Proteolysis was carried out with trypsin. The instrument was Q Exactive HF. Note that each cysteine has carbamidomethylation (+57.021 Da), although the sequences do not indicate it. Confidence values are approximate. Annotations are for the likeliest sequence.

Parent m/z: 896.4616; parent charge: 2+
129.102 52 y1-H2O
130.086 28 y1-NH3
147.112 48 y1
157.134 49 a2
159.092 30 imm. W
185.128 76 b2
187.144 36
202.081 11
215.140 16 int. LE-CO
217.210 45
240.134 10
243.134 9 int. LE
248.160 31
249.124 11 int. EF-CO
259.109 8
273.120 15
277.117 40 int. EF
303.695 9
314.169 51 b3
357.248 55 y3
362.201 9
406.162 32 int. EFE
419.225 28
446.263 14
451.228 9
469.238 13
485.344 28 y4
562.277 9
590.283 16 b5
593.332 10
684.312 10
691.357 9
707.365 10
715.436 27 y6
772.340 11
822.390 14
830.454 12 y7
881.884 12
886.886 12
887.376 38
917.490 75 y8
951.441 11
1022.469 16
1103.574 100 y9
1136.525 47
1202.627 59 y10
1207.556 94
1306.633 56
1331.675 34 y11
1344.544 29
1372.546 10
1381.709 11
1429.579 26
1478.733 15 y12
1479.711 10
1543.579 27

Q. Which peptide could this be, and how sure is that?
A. ALEFEVWSDTEKPIK [almost certain]

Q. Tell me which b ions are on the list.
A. b2, b3 and b5.

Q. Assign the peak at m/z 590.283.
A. The ion observed at m/z 590.283 is b5. It represents the first 5 residues (ALEFE), charge 1+.